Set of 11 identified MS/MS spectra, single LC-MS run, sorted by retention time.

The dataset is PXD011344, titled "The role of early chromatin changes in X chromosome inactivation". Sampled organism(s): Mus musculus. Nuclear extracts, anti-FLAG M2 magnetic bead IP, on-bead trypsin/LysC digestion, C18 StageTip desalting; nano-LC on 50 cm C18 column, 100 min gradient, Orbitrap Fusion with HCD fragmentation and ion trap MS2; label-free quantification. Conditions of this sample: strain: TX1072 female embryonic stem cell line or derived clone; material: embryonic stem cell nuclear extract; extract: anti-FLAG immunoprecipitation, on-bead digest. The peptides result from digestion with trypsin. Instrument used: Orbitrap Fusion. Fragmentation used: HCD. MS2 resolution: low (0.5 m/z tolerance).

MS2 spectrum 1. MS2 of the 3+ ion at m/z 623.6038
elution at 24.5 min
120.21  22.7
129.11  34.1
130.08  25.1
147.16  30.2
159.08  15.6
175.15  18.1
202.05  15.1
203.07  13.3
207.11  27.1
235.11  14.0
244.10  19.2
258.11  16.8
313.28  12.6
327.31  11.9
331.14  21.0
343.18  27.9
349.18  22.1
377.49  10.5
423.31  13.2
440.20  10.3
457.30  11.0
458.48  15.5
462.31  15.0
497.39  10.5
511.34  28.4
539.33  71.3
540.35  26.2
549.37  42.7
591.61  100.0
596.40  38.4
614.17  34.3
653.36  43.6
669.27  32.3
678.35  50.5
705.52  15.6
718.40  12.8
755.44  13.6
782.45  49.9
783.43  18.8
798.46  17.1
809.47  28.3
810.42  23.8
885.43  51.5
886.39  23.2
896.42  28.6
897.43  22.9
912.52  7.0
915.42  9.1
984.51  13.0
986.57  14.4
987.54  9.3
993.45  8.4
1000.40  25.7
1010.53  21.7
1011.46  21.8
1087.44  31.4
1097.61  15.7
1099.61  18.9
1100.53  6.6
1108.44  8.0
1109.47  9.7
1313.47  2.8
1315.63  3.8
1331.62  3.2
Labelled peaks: 120.21 -> imm(F) | 129.11 -> a1+ or y1-H2O+ | 147.16 -> y1+ | 258.11 -> a2+ or y2-H2O+ | 327.31 -> b7++ | 343.18 -> b3+ | 423.31 -> y3+ | 440.20 -> b4+ | 511.34 -> a5+ | 539.33 -> b5+ | 540.35 -> b5+ isotope | 596.40 -> b6+ | 653.36 -> b7+ | 669.27 -> y5+ | 782.45 -> b8+ | 783.43 -> b8+ isotope | 798.46 -> y6+ | 885.43 -> y7+ | 886.39 -> y7+ isotope | 984.51 -> b10+ | 1000.40 -> y8+ | 1087.44 -> y9+ | 1313.47 -> y12-NH3+ | 1315.63 -> b13+
Interpretation: REGPVGGESDSEDMFEK
Estimated confidence: 99%
Monoisotopic mass: 1867.7894 Da | Bond coverage: 13 of 16

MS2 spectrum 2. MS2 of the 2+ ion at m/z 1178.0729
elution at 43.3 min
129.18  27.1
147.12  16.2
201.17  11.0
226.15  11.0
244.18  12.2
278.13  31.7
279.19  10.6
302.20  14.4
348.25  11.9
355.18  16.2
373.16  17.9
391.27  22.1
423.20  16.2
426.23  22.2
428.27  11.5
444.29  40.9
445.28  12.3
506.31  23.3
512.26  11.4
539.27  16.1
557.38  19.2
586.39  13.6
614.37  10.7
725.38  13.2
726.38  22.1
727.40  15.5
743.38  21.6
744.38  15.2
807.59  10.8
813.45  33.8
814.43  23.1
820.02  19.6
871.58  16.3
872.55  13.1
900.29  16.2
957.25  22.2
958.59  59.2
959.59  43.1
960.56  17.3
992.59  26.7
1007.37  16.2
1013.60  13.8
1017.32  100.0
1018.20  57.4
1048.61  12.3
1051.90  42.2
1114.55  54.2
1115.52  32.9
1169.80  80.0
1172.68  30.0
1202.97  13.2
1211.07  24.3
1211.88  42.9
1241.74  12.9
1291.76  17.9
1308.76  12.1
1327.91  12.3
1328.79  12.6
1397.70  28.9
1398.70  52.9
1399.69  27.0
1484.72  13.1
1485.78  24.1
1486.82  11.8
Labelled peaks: 129.18 -> y1-H2O+ | 147.12 -> y1+ | 226.15 -> b3-H2O+ | 244.18 -> b3+ | 278.13 -> y2+ | 355.18 -> b4-H2O+ | 373.16 -> b4+ | 391.27 -> y3+ | 426.23 -> b5-H2O+ | 444.29 -> b5+ | 445.28 -> b5+ isotope | 506.31 -> y4+ | 539.27 -> b6-H2O+ | 557.38 -> b6+ | 586.39 -> a7+ or y11++ | 614.37 -> b7+ | 725.38 -> b8-H2O+ | 726.38 -> y6+ | 743.38 -> b8+ | 813.45 -> y7+ | 871.58 -> b9+ or y16++ | 958.59 -> b10+ | 959.59 -> b10+ isotope | 1013.60 -> y9+ | 1114.55 -> y10+ | 1115.52 -> y10+ isotope | 1241.74 -> b13+ | 1397.70 -> y13+ | 1484.72 -> y14+
Interpretation: AATEALGEKSPEGTTVSGYDIMK
Estimated confidence: 99%
Monoisotopic mass: 2354.1312 Da | Bond coverage: 16 of 22

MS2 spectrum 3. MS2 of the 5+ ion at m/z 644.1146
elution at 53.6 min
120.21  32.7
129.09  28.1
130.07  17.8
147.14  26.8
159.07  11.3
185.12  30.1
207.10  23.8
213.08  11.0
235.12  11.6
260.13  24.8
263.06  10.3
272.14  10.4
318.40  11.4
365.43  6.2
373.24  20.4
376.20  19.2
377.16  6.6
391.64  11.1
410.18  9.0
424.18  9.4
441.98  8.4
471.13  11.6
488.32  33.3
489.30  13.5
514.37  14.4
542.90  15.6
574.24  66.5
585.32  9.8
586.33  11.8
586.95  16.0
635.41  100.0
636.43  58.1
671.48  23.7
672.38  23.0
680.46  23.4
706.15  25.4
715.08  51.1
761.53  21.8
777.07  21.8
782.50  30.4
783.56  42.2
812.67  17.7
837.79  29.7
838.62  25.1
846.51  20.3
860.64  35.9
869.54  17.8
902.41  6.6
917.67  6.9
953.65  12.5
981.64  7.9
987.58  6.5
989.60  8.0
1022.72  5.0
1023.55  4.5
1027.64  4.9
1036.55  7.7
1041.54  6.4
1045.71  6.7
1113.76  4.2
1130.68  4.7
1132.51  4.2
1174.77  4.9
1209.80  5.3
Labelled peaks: 120.21 -> imm(F) | 129.09 -> y1-H2O+ | 147.14 -> y1+ | 260.13 -> y2+ | 318.40 -> y5++ | 373.24 -> y3+ | 488.32 -> y4+ | 489.30 -> y4+ isotope | 514.37 -> b9++ | 542.90 -> b10++ | 586.33 -> b11++ | 635.41 -> y5+ | 680.46 -> b13++ | 782.50 -> y6+ | 783.56 -> b23+++ | 812.67 -> b24+++ | 837.79 -> b16++ | 846.51 -> b8-H2O+ | 869.54 -> y7+ | 902.41 -> b17++ | 1027.64 -> b9+ | 1041.54 -> y9+ | 1174.77 -> b23++
Interpretation: SGPSLHREYGSTSSIDKQGTSGDSFFDLLK
Estimated confidence: 99%
Monoisotopic mass: 3215.5371 Da | Bond coverage: 14 of 29

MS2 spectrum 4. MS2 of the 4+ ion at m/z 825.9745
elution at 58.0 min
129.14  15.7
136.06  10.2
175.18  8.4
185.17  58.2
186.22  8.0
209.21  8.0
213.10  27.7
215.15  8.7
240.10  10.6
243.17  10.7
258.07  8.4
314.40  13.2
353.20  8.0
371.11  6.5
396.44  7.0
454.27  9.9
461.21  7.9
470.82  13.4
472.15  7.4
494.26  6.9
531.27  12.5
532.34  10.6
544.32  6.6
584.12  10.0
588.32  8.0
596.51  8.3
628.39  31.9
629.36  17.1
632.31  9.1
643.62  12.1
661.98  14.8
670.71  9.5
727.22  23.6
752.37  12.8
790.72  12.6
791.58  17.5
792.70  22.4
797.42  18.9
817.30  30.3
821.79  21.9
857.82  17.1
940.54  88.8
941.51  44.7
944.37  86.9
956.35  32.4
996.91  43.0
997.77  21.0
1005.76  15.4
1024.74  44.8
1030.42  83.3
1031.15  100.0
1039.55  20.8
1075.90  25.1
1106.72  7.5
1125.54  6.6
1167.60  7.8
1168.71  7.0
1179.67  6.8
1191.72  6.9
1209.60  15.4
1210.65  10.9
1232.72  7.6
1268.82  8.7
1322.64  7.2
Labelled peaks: 175.18 -> y1+ | 185.17 -> a2+ | 213.10 -> b2+ | 314.40 -> b3+ | 353.20 -> b4-H2O+ | 371.11 -> b4+ | 454.27 -> b5-H2O+ | 470.82 -> y9++ | 472.15 -> b5+ | 544.32 -> y5+ | 670.71 -> y13++ or y20+++ | 727.22 -> y14++ | 940.54 -> y9+ | 941.51 -> y9+ isotope | 944.37 -> y28+++ | 956.35 -> y19++ | 996.91 -> y30+++ | 1005.76 -> y20++ | 1030.42 -> y31+++ | 1039.55 -> y10+ | 1167.60 -> y11+ | 1168.71 -> y11+ isotope | 1268.82 -> y12+ | 1322.64 -> y13-NH3+
Interpretation: VLTGTPLRPGVSIVSGNTVLATKVPGNQAAVQR
Estimated confidence: 90%
Monoisotopic mass: 3299.8678 Da | Bond coverage: 13 of 32

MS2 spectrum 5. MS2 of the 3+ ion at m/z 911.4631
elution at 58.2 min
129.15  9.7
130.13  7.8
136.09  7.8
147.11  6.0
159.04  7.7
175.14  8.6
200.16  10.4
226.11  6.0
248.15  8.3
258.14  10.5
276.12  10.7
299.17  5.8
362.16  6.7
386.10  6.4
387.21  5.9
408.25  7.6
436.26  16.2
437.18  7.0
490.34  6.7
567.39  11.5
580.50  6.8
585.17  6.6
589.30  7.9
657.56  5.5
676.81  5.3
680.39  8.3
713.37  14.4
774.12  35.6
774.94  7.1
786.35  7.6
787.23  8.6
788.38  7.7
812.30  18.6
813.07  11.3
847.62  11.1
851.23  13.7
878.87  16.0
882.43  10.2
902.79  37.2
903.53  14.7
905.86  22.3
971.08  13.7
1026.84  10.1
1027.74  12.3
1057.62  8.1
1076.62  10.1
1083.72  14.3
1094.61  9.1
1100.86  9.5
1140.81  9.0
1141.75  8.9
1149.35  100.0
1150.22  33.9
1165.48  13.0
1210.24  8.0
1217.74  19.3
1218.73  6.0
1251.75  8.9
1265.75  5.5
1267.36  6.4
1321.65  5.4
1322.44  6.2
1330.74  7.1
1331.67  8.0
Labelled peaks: 129.15 -> y1-H2O+ | 136.09 -> imm(Y) | 147.11 -> y1+ | 159.04 -> imm(W) | 200.16 -> b2+ | 258.14 -> y2-H2O+ or b5-H2O++ | 276.12 -> y2+ | 299.17 -> b3+ | 408.25 -> a4+ | 436.26 -> b4+ | 490.34 -> y7++ | 567.39 -> y4+ | 680.39 -> y5+ | 812.30 -> y20+++ | 903.53 -> b9-NH3+ | 905.86 -> p-H2O+++ | 1076.62 -> b10+ | 1083.72 -> b19++ | 1100.86 -> y18++ | 1149.35 -> y19++ | 1165.48 -> b20++ | 1217.74 -> y20++ | 1267.36 -> y21++ | 1331.67 -> y22++
Interpretation: AQVHPSSVNRDLQTYGWLLYQEK
Estimated confidence: 99%
Monoisotopic mass: 2731.3718 Da | Bond coverage: 12 of 22

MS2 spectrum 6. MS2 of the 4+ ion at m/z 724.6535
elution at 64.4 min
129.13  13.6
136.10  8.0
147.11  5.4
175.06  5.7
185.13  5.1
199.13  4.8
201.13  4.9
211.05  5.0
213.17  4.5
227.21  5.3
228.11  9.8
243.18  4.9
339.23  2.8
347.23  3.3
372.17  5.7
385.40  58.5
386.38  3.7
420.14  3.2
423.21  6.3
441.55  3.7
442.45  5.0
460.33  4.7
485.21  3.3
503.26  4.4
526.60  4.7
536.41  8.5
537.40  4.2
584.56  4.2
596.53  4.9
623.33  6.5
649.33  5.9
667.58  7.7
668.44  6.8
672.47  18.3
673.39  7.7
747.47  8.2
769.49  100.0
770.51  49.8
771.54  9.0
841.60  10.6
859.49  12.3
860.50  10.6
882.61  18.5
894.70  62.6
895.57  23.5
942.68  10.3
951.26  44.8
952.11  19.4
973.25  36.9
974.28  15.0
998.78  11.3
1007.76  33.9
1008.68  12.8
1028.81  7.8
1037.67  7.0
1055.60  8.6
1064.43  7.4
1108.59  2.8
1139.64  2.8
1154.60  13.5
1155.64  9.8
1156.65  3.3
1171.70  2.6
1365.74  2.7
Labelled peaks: 129.13 -> y1-H2O+ | 175.06 -> b2+ | 347.23 -> y3+ | 385.40 -> y7++ | 420.14 -> b5+ | 460.33 -> y4+ | 503.26 -> b6-H2O+ | 649.33 -> b7+ | 672.47 -> y6+ | 673.39 -> y6+ isotope | 769.49 -> y7+ | 770.51 -> y7+ isotope | 859.49 -> b9+ | 882.61 -> y8+ | 894.70 -> b18++ | 951.26 -> b19++ | 998.78 -> b20-H2O++ | 1007.76 -> b20++ | 1037.67 -> b11-H2O+ | 1055.60 -> b11+ | 1108.59 -> y10+ | 1154.60 -> b12+ | 1155.64 -> b12+ isotope
Interpretation: SSGTSTKPLPVVKESSSDLLLPPDIISK
Estimated confidence: 99%
Monoisotopic mass: 2894.5852 Da | Bond coverage: 13 of 27

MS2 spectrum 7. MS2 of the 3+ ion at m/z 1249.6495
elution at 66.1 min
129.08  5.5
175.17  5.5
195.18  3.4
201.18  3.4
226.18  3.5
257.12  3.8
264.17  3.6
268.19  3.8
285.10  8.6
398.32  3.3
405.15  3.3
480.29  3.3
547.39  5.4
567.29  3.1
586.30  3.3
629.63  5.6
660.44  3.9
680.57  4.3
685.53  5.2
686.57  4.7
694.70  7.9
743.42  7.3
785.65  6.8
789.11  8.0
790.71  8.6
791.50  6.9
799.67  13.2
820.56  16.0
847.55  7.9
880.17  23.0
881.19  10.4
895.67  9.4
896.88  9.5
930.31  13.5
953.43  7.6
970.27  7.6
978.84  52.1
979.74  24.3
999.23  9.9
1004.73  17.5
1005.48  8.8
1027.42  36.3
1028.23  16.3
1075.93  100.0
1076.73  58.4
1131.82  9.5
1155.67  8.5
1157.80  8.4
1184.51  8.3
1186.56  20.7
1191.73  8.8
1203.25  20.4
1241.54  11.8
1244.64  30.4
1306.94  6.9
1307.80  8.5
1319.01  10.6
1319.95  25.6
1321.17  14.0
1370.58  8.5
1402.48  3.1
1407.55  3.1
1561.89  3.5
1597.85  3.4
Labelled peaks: 129.08 -> y1-H2O+ | 264.17 -> a2+ | 405.15 -> b3+ | 547.39 -> y5+ | 660.44 -> y6+ | 799.67 -> b14++ | 896.88 -> b16++ | 930.31 -> y17++ | 953.43 -> y26+++ | 978.84 -> y18++ | 1027.42 -> y19++ | 1075.93 -> y20++ | 1155.67 -> y11-H2O+ | 1370.58 -> b12-NH3+ | 1597.85 -> b14+
Interpretation: QYLSSHSSVFNHPLPPPPPVTYQVGYGHLSTLVK
Estimated confidence: 90%
Monoisotopic mass: 3745.9257 Da | Bond coverage: 8 of 33

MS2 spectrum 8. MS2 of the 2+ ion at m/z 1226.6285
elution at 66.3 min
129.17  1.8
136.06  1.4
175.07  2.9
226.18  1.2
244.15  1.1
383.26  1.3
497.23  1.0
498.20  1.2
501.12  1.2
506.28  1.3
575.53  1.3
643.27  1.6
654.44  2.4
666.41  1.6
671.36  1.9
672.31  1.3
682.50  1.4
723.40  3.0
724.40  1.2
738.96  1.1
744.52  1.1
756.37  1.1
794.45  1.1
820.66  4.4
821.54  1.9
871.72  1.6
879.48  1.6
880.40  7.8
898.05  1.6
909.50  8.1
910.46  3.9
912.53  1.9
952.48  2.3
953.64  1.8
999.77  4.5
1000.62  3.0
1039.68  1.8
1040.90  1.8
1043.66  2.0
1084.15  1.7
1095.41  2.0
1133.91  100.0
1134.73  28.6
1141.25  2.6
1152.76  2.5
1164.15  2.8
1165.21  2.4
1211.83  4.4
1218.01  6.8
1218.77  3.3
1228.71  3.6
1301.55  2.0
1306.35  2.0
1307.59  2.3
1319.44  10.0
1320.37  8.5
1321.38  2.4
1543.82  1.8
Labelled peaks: 175.07 -> y1+ | 654.44 -> y6-NH3+ | 909.50 -> b9+ | 910.46 -> b9+ isotope | 952.48 -> y9+ | 1133.91 -> y21++ | 1152.76 -> y11+
Interpretation: ADGPRPSLDYVELSPLAPSSPQR
Estimated confidence: 90%
Monoisotopic mass: 2451.2394 Da | Bond coverage: 5 of 22

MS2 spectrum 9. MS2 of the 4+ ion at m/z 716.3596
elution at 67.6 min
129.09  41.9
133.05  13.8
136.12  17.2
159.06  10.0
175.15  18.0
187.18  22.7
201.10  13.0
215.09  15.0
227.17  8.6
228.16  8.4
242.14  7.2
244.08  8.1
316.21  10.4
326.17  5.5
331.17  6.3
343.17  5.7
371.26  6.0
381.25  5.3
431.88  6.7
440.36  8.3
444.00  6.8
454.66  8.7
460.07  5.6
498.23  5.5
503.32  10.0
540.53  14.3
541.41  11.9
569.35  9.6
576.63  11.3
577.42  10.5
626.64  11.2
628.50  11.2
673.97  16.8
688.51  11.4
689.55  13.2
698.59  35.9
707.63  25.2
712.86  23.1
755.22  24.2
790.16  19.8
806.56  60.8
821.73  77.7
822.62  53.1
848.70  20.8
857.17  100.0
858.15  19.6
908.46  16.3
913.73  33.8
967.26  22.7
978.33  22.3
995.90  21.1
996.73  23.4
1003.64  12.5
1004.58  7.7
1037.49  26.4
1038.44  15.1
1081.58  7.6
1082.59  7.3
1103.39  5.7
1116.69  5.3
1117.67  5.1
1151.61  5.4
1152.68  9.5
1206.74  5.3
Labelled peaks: 175.15 -> y1+ | 454.66 -> b8++ | 626.64 -> b11++ | 698.59 -> y12++ | 755.22 -> y13++ | 806.56 -> y14++ | 857.17 -> y15++ | 908.46 -> b8+ | 913.73 -> y16++ | 978.33 -> y17++ | 1037.49 -> b9+ | 1038.44 -> b9+ isotope | 1081.58 -> y9+ | 1152.68 -> y10+
Interpretation: FSKVEDMAELTCLNEASVLHNLKDR
Estimated confidence: 90%
Monoisotopic mass: 2861.4052 Da | Bond coverage: 9 of 24

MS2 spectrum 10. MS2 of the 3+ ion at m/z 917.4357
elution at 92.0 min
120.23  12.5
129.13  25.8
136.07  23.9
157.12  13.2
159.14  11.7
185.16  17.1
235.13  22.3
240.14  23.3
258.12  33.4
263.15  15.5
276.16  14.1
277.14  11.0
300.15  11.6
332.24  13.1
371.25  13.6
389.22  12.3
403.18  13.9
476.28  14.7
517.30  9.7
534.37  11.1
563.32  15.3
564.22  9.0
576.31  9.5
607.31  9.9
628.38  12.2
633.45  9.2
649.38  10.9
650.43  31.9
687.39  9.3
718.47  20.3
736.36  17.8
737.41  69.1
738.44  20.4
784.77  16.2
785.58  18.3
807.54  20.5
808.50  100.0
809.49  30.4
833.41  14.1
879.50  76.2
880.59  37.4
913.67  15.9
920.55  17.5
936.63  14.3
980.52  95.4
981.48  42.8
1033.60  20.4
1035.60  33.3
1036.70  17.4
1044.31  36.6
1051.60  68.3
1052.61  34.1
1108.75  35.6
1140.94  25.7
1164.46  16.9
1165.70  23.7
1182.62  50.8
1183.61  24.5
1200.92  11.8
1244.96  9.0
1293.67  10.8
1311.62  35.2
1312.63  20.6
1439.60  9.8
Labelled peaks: 120.23 -> imm(F) | 129.13 -> y1-H2O+ | 136.07 -> imm(Y) | 240.14 -> b2-H2O+ | 258.12 -> b2+ | 276.16 -> y2+ | 371.25 -> b3+ | 389.22 -> y3+ | 476.28 -> y4+ | 563.32 -> y5+ | 633.45 -> y6-NH3+ | 650.43 -> y6+ | 718.47 -> b6-H2O+ | 736.36 -> b6+ | 737.41 -> y7+ | 738.44 -> y7+ isotope | 784.77 -> y15++ or b13++ | 807.54 -> b7+ | 808.50 -> y8+ | 809.49 -> y8+ isotope | 879.50 -> y9+ | 880.59 -> y9+ isotope | 920.55 -> b8+ | 936.63 -> b16++ | 980.52 -> y10+ | 981.48 -> y10+ isotope | 1033.60 -> y11-H2O+ | 1035.60 -> b9+ | 1036.70 -> b9+ isotope | 1051.60 -> y11+ | 1052.61 -> y11+ isotope | 1182.62 -> y12+ or b10+ | 1311.62 -> y13+ or b11+ | 1439.60 -> y14+ or b12+
Interpretation: EKLCYVALDFEQEMATAASSSSLEK
Estimated confidence: 99%
Monoisotopic mass: 2749.2826 Da | Bond coverage: 16 of 24

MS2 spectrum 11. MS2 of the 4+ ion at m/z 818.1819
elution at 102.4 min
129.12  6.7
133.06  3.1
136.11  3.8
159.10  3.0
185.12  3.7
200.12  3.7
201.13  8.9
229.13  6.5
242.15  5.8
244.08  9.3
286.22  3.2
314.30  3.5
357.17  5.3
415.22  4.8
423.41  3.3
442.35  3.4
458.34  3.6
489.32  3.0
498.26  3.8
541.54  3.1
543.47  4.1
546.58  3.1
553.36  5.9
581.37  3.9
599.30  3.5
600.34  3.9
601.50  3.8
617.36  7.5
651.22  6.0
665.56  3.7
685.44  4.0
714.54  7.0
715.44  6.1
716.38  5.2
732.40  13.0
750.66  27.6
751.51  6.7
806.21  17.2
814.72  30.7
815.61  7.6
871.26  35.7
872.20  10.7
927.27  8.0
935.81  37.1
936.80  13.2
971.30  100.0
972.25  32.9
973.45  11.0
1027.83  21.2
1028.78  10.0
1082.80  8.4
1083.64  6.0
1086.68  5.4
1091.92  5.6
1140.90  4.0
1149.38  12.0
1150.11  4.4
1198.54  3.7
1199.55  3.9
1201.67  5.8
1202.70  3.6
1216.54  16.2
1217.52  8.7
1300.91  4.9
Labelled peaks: 129.12 -> y1-H2O+ | 201.13 -> a2+ | 229.13 -> b2+ | 286.22 -> b3+ | 415.22 -> b4+ | 489.32 -> y4+ | 498.26 -> b5-H2O+ | 732.40 -> b7+ | 750.66 -> y13++ | 806.21 -> y14-NH3++ | 814.72 -> y14++ | 871.26 -> y15++ | 927.27 -> y16-NH3++ | 935.81 -> y16++ | 971.30 -> y17++ | 1027.83 -> y18++ | 1082.80 -> y19-H2O++ | 1086.68 -> y9+ | 1149.38 -> y20++ | 1198.54 -> b11-H2O+ | 1199.55 -> b11-NH3+ | 1201.67 -> y10+ | 1202.70 -> y10+ isotope | 1216.54 -> b11+ | 1217.52 -> b11+ isotope | 1300.91 -> y11+
Interpretation: LDGETTDLQDQIAELQAQVDELKVQLTKK
Estimated confidence: 99%
Monoisotopic mass: 3268.7038 Da | Bond coverage: 15 of 28